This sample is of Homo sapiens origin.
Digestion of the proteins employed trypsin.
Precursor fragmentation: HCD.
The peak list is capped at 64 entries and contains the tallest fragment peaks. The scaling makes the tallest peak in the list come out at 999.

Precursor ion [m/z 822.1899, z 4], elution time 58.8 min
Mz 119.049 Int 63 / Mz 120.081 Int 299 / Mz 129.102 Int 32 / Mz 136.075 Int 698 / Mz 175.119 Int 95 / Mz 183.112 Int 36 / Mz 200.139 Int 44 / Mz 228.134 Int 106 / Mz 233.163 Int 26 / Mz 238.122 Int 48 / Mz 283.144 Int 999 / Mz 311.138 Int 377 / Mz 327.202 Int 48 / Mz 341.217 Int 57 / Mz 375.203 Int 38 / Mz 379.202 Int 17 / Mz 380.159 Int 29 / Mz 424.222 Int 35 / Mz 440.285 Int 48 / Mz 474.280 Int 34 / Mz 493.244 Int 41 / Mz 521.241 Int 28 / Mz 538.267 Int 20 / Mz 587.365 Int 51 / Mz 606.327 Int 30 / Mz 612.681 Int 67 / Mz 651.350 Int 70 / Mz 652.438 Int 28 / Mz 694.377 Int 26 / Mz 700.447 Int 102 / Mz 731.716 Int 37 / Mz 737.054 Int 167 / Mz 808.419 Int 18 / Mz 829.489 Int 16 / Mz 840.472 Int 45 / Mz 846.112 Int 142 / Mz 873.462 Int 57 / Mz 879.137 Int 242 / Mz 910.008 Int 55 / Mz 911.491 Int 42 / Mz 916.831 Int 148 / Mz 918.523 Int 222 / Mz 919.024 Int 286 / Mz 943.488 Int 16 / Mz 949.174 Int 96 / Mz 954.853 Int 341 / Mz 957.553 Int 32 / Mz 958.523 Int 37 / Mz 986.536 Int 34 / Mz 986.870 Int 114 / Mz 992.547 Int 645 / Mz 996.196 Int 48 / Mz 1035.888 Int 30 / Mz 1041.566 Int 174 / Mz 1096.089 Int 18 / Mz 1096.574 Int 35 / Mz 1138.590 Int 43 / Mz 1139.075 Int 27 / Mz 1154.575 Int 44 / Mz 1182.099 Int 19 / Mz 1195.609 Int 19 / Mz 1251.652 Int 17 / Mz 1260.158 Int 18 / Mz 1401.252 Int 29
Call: YFLNLVLVDEEDRRYFKQQEIILWR
Confidence: confident, 99%
Mods: none
Monoisotopic mass: 3284.7346 Da
Mass error: -1.3 ppm
Matched intensity: 84%
Bond coverage: 16 of 24
Protein: Vacuolar protein sorting-associated protein 26A (VPS26A, O75436)
Location: 272-296
Protein's organism: Homo sapiens
Observed mass: 3284.730 Da
Residues the ladder does not order: V8-D9, E10-D12, R14-Q18, L23-W24
Fragment annotation: y1 +R 175.119; y3 +LW 474.280; y4 +I 587.365; y5 +I 700.447; y6 +E 829.489; y7 +Q 957.553; y12^2 840.472; y13^2 +R 918.523; y13^3 612.681; y16^3 +EED 737.054; y18^3 +VD 808.419; y19^3 +L 846.112; y20^3 +V 879.137; y21^3 +L 916.831; y22^3 +N 954.853; y23^3 +L 992.547; y24^3 +F 1041.566; b2 +YF 311.138; b3 +L 424.222; b4 +N 538.267; b5 +L 651.350; y13-17^2 910.008; y16-17^2 1096.574; y19-17^2 1260.158; b4-17 521.241; a2 283.144; internal LN-28 200.139; internal LN 228.134; internal NLV 327.202; internal LNL 341.217; internal FLN 375.203; internal LNLV 440.285; imm. F 120.081; imm. Y 136.075; y13^2+i 919.024